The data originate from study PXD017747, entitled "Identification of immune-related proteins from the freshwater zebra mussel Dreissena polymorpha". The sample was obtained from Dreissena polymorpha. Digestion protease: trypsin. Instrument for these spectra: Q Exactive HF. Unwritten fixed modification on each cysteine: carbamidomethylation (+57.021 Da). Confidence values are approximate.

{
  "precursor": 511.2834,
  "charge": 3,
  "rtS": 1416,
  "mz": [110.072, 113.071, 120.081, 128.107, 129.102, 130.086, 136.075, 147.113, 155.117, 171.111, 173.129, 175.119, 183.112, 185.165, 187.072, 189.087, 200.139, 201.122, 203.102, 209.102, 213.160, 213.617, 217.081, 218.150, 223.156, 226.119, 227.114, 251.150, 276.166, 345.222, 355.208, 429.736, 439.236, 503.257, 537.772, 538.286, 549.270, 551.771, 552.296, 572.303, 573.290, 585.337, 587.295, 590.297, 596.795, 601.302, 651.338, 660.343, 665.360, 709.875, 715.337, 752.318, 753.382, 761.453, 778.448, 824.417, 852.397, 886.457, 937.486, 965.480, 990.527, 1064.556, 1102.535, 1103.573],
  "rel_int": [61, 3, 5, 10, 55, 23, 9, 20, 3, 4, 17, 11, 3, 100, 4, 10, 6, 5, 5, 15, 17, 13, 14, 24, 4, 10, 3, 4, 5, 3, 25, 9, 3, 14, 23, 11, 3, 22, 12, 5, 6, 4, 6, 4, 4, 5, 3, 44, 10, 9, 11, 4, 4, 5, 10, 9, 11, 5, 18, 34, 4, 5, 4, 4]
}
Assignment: LVSELNDRHLHAK (confident, 99%)
Elemental formula: C66H110N22O20
Calculated monoisotopic mass: 1530.8267 Da
Error: +1.1 ppm
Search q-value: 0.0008
Protein match: VWFD domain-containing protein (DPMN_105036, A0A9D4H8U5)
Position in protein: 923-935
Precursor neutral mass: 1530.828 Da
Order not fixed by the main ion series: S3-L5, N6-D7, R8-H9
Fragment matches: a2 at 185.17, Imm-H at 110.07, y1-H2O at 129.10, y11++ at 660.34, y3 at 355.21, y2 at 218.15, y1-NH3 at 130.09, y1 at 147.11, b2 at 213.16, int(HA) at 209.10, int(SE) at 217.08, int(SE-CO) at 189.09, y12++ at 709.88, y7-H2O++ at 429.74, y2-H2O at 200.14, y6 at 761.45, y2-NH3 at 201.12, b9 at 1064.56, int(HL) at 251.15, y8 at 990.53, int(HL-CO) at 223.16, b7-H2O at 753.38, y11-H2O++ at 651.34